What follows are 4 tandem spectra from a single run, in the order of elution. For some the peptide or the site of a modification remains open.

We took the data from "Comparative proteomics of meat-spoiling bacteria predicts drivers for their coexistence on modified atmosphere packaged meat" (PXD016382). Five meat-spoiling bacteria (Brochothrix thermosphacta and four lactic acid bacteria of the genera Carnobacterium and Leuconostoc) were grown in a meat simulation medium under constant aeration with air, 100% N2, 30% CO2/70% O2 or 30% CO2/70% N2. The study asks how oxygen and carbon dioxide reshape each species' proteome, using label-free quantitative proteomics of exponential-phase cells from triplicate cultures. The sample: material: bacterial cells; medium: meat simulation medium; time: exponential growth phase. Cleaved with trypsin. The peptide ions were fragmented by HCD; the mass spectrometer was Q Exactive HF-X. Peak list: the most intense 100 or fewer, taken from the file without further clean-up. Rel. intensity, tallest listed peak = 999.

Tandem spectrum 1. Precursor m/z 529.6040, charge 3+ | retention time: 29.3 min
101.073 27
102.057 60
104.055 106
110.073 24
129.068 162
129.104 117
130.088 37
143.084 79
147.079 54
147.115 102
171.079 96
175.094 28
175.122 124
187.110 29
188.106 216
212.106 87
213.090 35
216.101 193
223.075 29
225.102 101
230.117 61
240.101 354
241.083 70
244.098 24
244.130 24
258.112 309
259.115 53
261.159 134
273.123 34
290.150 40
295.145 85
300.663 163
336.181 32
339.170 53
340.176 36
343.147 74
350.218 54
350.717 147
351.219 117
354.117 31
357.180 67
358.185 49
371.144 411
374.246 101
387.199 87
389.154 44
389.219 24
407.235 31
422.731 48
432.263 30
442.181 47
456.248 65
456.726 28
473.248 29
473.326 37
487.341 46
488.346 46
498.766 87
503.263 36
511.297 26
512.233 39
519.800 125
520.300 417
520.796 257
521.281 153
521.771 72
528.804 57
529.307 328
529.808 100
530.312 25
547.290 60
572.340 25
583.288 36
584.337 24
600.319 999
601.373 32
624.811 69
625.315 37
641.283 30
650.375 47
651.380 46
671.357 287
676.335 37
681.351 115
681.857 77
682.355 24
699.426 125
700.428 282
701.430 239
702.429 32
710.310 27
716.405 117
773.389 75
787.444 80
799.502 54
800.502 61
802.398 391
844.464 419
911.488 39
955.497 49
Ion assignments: no assignments
Sequences that fit: no confident match
Neutral mass: 1585.790 Da

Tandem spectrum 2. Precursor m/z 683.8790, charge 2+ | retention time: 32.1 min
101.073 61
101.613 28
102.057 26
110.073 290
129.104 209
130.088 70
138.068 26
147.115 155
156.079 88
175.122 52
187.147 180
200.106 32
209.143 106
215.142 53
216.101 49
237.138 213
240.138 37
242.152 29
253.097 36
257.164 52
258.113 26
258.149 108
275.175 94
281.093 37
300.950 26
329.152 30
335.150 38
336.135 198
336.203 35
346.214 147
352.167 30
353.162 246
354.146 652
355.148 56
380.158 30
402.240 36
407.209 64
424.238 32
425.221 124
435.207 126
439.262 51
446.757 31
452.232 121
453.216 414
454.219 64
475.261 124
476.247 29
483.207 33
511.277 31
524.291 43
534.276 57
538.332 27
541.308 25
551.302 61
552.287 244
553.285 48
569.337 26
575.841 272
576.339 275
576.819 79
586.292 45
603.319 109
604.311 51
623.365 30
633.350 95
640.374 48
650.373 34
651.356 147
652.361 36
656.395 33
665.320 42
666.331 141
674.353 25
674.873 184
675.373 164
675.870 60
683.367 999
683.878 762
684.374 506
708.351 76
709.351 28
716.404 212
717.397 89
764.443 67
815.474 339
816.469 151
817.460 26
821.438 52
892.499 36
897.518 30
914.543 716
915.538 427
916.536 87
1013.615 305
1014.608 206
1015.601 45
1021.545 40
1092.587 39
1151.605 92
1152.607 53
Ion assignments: y1 +K (147.115), y2 +Q (275.175), y3 +A (346.214), y4 +E (475.261), y5 +Q (603.319), y6 +I (716.404), y7 +V (815.474), y8 +V (914.543), y9 +V (1013.615), y10++ +H (575.841), y11++ +N(deam) (633.350), b3 +TN(deam)H (354.146), b4 +V (453.216), b5 +V (552.287), b6 +V (651.356), b7 +I (764.443), b8 +Q (892.499), b8++ (446.757), b9 +E (1021.545), b9++ (511.277), b10 +A (1092.587), y1-H2O (129.104), y1-NH3 (130.088), y2-H2O (257.164), y2-NH3 (258.149), y5-NH3 (586.292), y8-NH3 (897.518), b3-H2O (336.135), b4-H2O (435.207), b5-H2O (534.276), a4 (425.221), a5 (524.291), a6 (623.365), p-H2O++ (674.873), p++ (683.878), internal AQ (200.106), internal HV-CO (209.143), internal HV (237.138), internal IQ (242.152), internal N(deam)H (253.097), internal QE (258.113), internal QEA (329.152), internal N(deam)HV (352.167), immonium Q (101.073), immonium E (102.057), immonium H (110.073), b3 isotope (355.148), b4 isotope (454.219), y10++ isotope (576.339), b6 isotope (652.361), p-H2O++ isotope (675.373), p-H2O++ 2nd isotope (675.870), p++ isotope (684.374)
Sequences that fit:
  TN(deam)HVVVIQEAQK - 95%
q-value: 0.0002 | Species: Brochothrix thermosphacta | Neutral mass: 1365.743 Da | Stretches of unproven order: none

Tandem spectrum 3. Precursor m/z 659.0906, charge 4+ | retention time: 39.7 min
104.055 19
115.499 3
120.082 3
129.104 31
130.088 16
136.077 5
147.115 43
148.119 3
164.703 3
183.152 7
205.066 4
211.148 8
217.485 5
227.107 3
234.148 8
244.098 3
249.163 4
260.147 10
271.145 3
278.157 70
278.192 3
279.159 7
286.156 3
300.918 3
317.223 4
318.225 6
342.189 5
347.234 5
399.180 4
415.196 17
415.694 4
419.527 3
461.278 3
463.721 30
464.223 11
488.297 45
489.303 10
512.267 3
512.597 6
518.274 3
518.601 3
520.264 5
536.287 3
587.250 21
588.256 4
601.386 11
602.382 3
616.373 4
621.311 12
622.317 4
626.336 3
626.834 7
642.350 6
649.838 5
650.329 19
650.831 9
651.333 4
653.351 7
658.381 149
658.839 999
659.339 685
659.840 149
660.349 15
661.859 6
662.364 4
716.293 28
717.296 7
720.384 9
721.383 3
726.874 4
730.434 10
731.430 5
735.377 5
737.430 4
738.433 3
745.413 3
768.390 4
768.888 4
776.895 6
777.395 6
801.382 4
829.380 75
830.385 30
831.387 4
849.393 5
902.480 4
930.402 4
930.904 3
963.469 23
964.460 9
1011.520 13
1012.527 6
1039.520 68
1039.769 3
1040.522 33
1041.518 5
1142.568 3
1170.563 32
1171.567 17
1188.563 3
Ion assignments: y1 +K (147.115), y3 +GL (317.223), y5 +GS (461.278), y6 +C(cam) (621.311), y7 +V (720.384), y9 +NE (963.469), b3 +QAA (271.145), b13++ (626.336), b14++ +A (661.859), b15++ +M(ox) (735.377), y1-H2O (129.104), y1-NH3 (130.088), b8-NH3 (745.413), b14-NH3++ (653.351), b16-H2O++ (776.895), b16-NH3++ (777.395), p++++ (658.839), immonium M (104.055), y1 isotope (148.119), y6 isotope (622.317), b13++ isotope (626.834), b14++ isotope (662.364), y7 isotope (721.383)
Sequences that fit:
  QAAIHAGIPHSAPAM(ox)TVNEVC(cam)GSGLK with an M+1 precursor - 98%
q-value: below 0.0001 | Species: Brochothrix thermosphacta | Neutral mass: 2632.333 Da (M+1 peak) | Stretches of unproven order: Q1-A3, I4-P13, T16-V17, N18-E19, G22-S23, G24-L25

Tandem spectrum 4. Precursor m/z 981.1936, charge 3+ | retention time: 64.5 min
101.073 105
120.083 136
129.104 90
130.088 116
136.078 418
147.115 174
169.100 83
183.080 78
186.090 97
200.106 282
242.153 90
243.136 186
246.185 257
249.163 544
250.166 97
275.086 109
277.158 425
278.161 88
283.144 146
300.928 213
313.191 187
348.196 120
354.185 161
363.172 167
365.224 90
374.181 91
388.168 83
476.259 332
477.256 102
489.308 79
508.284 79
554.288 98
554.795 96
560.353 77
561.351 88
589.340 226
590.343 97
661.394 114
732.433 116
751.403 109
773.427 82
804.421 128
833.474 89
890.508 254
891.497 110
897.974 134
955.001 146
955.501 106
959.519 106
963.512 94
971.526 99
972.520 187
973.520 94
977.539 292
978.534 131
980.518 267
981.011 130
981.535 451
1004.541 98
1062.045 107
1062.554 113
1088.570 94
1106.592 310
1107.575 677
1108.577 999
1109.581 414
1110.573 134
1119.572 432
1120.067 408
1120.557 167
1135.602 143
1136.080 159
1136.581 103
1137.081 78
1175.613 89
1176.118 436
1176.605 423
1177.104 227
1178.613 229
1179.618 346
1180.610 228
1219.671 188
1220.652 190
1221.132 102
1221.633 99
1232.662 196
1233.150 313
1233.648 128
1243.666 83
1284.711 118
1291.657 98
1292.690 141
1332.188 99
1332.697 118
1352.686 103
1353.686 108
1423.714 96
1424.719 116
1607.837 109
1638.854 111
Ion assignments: y1 +K (147.115), y4 +QTI (489.308), y5 +A (560.353), y6 +T (661.394), y7 +A (732.433), y8 +T (833.474), y9 +G (890.508), y10 +S (977.539), y11 +E (1106.592), y12 +I (1219.671), b7 (773.427), b9 +AQ (972.520), b12 +GTL (1243.666), y1-H2O (129.104), y1-NH3 (130.088), y10-H2O (959.519), y11-H2O (1088.570), immonium Q (101.073), immonium F (120.083), immonium Y (136.078), y5 isotope (561.351), b9 isotope (973.520), y10 isotope (978.534)
Sequences that fit:
  LNGVEFLAQGTLYTDVIESGTATAQTIK with an M+1 precursor - 90%
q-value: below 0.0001 | Species: Brochothrix thermosphacta | Neutral mass: 2940.559 Da (M+1 peak) | Stretches of unproven order: L1-L7, A8-Q9, G10-L12, Y13-V16, Q25-I27